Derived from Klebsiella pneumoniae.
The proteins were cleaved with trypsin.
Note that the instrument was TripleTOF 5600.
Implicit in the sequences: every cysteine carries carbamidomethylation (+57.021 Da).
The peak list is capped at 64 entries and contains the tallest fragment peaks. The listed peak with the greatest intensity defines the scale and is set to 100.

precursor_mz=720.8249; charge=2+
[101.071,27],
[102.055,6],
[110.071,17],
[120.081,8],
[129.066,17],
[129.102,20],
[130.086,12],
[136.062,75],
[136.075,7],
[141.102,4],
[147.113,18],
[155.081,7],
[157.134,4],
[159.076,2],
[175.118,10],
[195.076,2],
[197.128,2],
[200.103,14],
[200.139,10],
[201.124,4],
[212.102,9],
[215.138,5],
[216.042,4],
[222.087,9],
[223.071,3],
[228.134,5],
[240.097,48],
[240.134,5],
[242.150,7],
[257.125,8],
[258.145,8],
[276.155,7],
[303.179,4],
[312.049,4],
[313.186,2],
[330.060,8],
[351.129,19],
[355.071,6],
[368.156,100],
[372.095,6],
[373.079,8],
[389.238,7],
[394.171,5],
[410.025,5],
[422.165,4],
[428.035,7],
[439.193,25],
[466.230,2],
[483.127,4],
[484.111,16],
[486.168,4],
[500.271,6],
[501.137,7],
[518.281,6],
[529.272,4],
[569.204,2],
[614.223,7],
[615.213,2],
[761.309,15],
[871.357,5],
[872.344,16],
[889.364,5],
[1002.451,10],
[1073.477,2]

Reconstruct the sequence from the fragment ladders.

The 2+ precursor ion, m/z 720.8249, has neutral mass 1439.635 Da.

We read the y series from the C-terminus, starting from water plus a proton (19.018):
y1 147.113: +128.095 = K
y2 276.155: +129.042 = E
y3 389.238: +113.083 = L/I
y4 518.281: +129.043 = E
y5 761.309: +243.028 = Y(+79.97)
y6 889.364: +128.055 = Q
y7 1002.451: +113.087 = L/I
End of the y ladder to MH+: 438.19 = residues not identified by this step

b ions read from the N-terminal end; the starting point is a proton (1.007):
b(n) 240.097: +239.090 = residues not identified by this step
b(n) 368.156: +128.059 = Q
b(n) 439.193: +71.037 = A

What the steps support is [239.090]QALQY[Phospho]ELEK; they leave the rest open. L = Leu or Ile.

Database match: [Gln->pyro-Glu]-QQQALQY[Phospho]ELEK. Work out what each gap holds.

- [Gln->pyro-Glu]-QQ: calculated 239.091, observed 239.090
Peptide mass: 1439.633 Da (calculated).

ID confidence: 0.99
Peak annotations: 101.071 is imm Q; 102.055 is imm E; 129.102 is y(1)-H2O; 130.086 is y(1)-NH3; 136.075 is imm Y; 147.113 is y(1); 200.103 is internal-QA; 212.102 is a(2); 216.042 is imm Y(ph); 222.087 is b(2)-H2O; 223.071 is b(2)-NH3; 240.097 is b(2); 242.150 is internal-LQ; 257.125 is internal-QQ; 258.145 is y(2)-H2O; 276.155 is y(2); 313.186 is internal-QAL; 351.129 is b(3)-NH3; 355.071 is internal-Y[Phospho]E-H2O; 368.156 is b(3); 372.095 is internal-QY[Phospho]; 373.079 is internal-Y[Phospho]E; 389.238 is y(3); 422.165 is b(4)-NH3; 439.193 is b(4); 483.127 is internal-QY[Phospho]E-H2O; 500.271 is y(4)-H2O; 501.137 is internal-QY[Phospho]E; 518.281 is y(4); 614.223 is internal-LQY[Phospho]E; 761.309 is y(5); 871.357 is y(6)-H2O; 872.344 is y(6)-NH3; 889.364 is y(6); 1002.451 is y(7)